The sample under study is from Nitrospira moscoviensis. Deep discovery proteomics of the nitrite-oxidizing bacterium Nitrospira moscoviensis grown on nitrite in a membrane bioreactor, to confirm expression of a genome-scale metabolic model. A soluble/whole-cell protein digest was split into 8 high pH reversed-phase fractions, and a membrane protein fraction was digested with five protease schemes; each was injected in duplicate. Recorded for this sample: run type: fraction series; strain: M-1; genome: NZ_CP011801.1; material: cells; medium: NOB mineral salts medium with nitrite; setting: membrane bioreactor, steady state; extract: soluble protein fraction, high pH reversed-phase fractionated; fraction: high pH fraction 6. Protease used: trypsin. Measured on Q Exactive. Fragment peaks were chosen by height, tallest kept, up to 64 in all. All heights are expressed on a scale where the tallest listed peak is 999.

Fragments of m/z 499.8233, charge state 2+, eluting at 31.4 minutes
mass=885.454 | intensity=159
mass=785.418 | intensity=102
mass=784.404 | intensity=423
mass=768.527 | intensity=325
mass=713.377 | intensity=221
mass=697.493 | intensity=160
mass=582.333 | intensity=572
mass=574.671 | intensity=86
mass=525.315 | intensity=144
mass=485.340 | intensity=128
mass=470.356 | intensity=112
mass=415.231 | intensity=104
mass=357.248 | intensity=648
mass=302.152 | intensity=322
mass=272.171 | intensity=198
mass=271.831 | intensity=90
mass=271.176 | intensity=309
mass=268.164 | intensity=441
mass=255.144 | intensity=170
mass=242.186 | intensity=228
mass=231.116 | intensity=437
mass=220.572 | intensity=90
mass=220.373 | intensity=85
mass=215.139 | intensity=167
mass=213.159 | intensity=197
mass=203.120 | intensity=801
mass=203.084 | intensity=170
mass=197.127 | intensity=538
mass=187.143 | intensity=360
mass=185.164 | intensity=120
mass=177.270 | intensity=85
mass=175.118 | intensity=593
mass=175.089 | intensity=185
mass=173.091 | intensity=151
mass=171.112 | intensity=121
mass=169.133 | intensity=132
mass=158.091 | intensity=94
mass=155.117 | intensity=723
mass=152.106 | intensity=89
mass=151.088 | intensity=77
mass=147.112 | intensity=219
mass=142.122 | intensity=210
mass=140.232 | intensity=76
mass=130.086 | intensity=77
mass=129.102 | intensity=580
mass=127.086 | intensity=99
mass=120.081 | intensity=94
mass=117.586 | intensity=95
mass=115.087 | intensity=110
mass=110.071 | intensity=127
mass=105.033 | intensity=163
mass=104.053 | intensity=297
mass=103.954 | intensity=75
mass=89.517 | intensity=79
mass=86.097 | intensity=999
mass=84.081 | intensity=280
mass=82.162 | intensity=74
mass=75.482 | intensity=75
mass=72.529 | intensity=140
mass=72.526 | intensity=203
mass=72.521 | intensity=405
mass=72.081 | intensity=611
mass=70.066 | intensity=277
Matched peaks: imm. P = 70.07, imm. V = 72.08, imm. K-NH3 = 84.08, imm. L/I = 86.10, imm. M = 104.05, y(1)-H2O = 129.10, y(1)-NH3 = 130.09, y(1) = 147.11, a(2) = 203.12, b(2) = 231.12, y(2)-H2O = 242.19, b(3) = 302.15, y(3) = 357.25, y(4) = 485.34, y(6) = 697.49, y(7) = 768.53
Assignment: VMAVLKPLK 0.99
Modifications: none | Monoisotopic mass: 997.6358 Da | Mass error: -3.8 ppm | Matched intensity: 41% | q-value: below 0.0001 | Source protein: Glutamine--tRNA ligase (glnS, A0A0K2GIC4) | Species: Nitrospira moscoviensis
Probable co-eluting peptide: LTAMGGPVPR (2+), giving y(1) = 175.12, b(2) = 215.14, y(2) = 272.17, y(5) = 525.32, y(6) = 582.33, y(7) = 713.38, y(9) = 885.45